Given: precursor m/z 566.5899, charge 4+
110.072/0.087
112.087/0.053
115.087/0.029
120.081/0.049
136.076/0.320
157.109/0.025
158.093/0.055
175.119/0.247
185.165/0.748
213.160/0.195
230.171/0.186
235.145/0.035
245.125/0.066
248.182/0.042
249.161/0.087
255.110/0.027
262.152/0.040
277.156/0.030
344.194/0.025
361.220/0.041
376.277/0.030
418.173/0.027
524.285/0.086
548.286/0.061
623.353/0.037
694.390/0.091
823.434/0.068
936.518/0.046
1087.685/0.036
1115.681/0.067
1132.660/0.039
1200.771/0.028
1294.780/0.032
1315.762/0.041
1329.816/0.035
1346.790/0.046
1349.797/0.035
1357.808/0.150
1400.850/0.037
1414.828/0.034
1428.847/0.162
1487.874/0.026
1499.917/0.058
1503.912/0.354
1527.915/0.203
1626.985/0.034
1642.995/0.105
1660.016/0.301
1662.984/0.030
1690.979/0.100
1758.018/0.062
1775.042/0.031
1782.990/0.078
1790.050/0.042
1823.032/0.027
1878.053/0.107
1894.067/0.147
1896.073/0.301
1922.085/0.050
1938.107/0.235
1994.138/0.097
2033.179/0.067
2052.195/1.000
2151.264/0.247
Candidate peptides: {"LVLYDRPLK(tmt)IEAVYVSR": "99%"}
PTMs: a TMT 6/10/11-plex tag on K9; Molecular formula: C103[13C]4H176N25[15N]O27; Mass error: +0.1 ppm; Share of listed intensity explained: 50%; From protein: RNA-binding protein 15 (RBM15, Q96T37); Protein positions: 238-254; Taxon: Homo sapiens; Observed mass: 2262.330 Da; Order taken from the database: L1-V2, P7-K9
Matched peaks: 175.12 [y1], 262.15 [y2], 361.22 [y3], 524.29 [y4], 623.35 [y5], 694.39 [y6], 823.43 [y7], 936.52 [y8], 1503.91 [y11], 1660.02 [y12], 1775.04 [y13], 1938.11 [y14], 213.16 [b2], 157.11 [y1-18], 158.09 [y1-17], 245.13 [y2-17], 344.19 [y3-17], 1643.00 [y12-17], 1758.02 [y13-17], 2033.18 [y15-18], 185.17 [a2], 249.16 [LY-28 internal], 277.16 [LY internal], 548.29 [LYDR internal], 112.09 [imm. R-17], 136.08 [imm. Y], 230.17 [cleaved tag]

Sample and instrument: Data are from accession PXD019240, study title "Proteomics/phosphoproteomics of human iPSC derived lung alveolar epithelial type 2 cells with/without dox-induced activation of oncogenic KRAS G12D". In terms of species, the sample is from Homo sapiens. Digestion was done with trypsin. These spectra were measured on Q Exactive HF-X. Fragments with a clear isotope pattern were recalculated as singly charged ions.